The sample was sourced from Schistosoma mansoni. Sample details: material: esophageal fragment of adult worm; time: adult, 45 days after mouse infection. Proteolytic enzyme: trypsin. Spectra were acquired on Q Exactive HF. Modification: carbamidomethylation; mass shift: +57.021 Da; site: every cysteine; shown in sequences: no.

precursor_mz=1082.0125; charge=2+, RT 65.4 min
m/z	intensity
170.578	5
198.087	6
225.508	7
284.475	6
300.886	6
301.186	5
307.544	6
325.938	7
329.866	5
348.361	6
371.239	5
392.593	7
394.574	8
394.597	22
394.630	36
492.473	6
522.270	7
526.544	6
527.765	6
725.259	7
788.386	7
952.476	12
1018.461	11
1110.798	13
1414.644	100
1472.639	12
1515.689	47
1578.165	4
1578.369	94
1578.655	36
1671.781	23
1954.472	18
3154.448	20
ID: GSAIYGVTPYSDLTTDEFAR
Assignment confidence: good, 90%
Chemical formula: C96H143N23O34 | Calculated monoisotopic mass: 2162.0168 Da | Intensity explained: 35% | Bond coverage: 5 of 19 | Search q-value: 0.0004 | Neutral mass: 2162.010 Da
Peaks accounted for:
198.087 b3-H2O
522.270 y4
952.476 y8
1414.644 y12
1515.689 y13
1671.781 y15